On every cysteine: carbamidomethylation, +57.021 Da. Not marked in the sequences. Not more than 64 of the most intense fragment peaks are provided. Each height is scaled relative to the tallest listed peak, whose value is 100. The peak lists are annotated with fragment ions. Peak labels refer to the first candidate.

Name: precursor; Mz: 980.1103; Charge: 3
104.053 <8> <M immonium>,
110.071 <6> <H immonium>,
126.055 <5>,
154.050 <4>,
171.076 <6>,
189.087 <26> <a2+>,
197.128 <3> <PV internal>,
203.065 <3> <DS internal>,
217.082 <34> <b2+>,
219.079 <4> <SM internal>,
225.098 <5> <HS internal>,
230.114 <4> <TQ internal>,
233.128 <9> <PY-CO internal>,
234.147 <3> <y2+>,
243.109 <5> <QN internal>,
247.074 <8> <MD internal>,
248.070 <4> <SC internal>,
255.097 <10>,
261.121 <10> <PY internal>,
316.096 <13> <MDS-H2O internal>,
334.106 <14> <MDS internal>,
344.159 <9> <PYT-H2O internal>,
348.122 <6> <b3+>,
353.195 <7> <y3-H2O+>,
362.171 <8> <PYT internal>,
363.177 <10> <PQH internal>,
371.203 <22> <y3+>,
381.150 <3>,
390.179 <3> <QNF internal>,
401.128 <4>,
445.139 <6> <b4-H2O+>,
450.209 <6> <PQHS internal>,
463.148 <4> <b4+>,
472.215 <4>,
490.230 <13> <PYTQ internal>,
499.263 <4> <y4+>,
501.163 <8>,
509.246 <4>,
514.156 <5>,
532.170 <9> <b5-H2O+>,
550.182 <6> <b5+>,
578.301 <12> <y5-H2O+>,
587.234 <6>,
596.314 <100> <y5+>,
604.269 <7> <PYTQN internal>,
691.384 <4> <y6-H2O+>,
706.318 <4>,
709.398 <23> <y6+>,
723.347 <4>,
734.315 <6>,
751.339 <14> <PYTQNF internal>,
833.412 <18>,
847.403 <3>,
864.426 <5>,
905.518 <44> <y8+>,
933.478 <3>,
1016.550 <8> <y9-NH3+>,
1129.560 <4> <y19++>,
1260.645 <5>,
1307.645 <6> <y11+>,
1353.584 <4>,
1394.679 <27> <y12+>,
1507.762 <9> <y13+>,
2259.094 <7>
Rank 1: SEMDSMPYTQNFISCNQPVLPQHSK - confident, 99%
Modified residues: only the fixed ones | Theoretical neutral mass: 2937.3095 Da | Mass error: -0.2 ppm | Bond coverage: 14 of 24 | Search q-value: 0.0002 | Stretches of unproven order: S1-E2, P7-F12, C15-Q17, P18-V19, S24-K25

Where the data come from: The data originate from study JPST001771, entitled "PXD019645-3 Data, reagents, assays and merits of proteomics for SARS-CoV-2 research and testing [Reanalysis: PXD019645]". Sample conditions: material: cells. The proteins were cleaved with trypsin. The spectra were recorded on Orbitrap Fusion Lumos.